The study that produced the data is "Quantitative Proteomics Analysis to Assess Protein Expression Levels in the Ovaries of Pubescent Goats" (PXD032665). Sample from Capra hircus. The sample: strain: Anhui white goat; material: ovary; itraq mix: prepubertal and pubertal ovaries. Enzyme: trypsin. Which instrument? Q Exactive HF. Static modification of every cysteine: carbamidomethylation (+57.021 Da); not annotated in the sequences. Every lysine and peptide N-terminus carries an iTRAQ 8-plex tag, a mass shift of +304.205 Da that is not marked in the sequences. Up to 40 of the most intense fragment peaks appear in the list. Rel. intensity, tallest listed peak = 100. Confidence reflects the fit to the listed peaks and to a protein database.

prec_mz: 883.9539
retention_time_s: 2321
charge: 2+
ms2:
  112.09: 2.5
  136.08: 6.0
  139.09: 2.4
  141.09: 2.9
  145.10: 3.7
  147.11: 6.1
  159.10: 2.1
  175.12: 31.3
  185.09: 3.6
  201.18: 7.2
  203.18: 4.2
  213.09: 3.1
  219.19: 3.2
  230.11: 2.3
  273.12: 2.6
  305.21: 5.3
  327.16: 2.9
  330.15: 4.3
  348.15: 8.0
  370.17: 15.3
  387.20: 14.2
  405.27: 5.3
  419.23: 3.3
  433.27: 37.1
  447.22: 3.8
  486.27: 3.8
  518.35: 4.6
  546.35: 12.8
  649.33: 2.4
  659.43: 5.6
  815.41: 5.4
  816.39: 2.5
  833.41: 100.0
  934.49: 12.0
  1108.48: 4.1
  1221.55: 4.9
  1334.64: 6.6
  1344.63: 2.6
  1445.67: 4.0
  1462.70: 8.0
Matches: {"QLICDPSYVPDR": 0.99}
Modified residues: only the fixed ones | Chemical formula: C70[13C]7H123N20[15N]O24S | Calculated mass: 1765.8976 Da | Error: -2.4 ppm | Protein match: Rab GDP dissociation inhibitor (A0A8C2S3B3) | Protein positions: 74-85 | Organism: Capra hircus | Measured neutral mass: 1765.893 Da | Order not shown by the fragments: C4-D5, P6-S7, P10-D11
Marked peaks: 833.41 y7, 433.27 b1, 175.12 y1, 370.17 y3-17, 387.20 y3, 546.35 b2, 934.49 b5, 348.15 internal PSY, 1334.64 y11, 136.08 imm Y, 659.43 b3, 815.41 y7-18, 405.27 a1, 1221.55 y10, 518.35 a2, 330.15 internal PSY-18, 1108.48 y9, 486.27 y4, 447.22 internal PSYV, 185.09 internal PS, 213.09 internal DP, 273.12 y2-17, 112.09 imm R-17, 816.39 y7-17, 649.33 y5